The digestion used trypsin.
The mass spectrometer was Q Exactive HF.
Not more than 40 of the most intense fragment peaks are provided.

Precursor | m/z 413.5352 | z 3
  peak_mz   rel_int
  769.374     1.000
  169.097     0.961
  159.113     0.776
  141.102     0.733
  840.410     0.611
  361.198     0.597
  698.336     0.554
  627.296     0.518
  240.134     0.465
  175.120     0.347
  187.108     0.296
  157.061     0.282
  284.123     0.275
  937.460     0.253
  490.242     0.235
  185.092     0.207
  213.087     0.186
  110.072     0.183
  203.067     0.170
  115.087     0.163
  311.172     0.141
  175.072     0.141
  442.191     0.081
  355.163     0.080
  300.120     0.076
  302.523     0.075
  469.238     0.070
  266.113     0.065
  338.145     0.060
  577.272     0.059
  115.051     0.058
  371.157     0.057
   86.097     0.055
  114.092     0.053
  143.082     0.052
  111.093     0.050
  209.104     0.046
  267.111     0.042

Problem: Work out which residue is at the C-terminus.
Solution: R = arginine.

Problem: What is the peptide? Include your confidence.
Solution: VSDPAAAHEWR (high)

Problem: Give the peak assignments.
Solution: imm H = 110.072, AA-CO internal = 115.087, AA internal = 143.082, a2 = 159.113, b2-H2O = 169.097, SD-CO internal = 175.072, y1 = 175.120, DP-CO internal = 185.092, b2 = 187.108, SD internal = 203.067, AH internal = 209.104, DP internal = 213.087, PAA internal = 240.134, HE internal = 267.111, b3-H2O = 284.123, SDP internal = 300.120, PAAA internal = 311.172, AHE internal = 338.145, DPAA internal = 355.163, y2 = 361.198, SDPA internal = 371.157, y8++ = 469.238, y3 = 490.242, PAAAHE internal = 577.272, y4 = 627.296, y5 = 698.336, y6 = 769.374, y7 = 840.410, y8 = 937.460

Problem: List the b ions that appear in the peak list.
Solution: b2.

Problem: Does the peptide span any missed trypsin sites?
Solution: No.

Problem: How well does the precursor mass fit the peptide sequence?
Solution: The computed m/z is 413.5353; the error is therefore -0.2 ppm.